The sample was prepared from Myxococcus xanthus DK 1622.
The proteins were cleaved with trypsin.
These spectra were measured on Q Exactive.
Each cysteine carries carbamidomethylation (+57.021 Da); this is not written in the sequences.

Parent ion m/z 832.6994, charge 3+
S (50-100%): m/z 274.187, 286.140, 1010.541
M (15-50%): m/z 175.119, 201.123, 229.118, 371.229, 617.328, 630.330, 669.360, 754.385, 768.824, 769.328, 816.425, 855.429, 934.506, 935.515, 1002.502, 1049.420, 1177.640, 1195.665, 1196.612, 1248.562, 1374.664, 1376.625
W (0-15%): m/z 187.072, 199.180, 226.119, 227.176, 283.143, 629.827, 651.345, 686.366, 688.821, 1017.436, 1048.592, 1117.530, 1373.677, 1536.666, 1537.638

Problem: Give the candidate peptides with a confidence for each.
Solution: VEGIGEDM(ox)LCGAMDFTHLDDVR
Probability: 0.99

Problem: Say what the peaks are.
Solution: 175.119 [y1]; 187.072 [int(EG)]; 201.123 [a2]; 229.118 [b2]; 274.187 [y2]; 286.140 [b3]; 617.328 [y5]; 688.821 [y12^2]; 754.385 [y6]; 768.824 [y13^2]; 769.328 [y13^2+i]; 855.429 [y7]; 1002.502 [y8]; 1117.530 [y9]; 1248.562 [y10]; 1376.625 [y12]; 1536.666 [y13]
Likely interfering peptide: LLGSVGEPINPEVWR (2+, m/z 833.45): 227.176 [b2]; 371.229 [b4]; 686.366 [y5]; 1010.541 [y8]; 1196.612 [y10]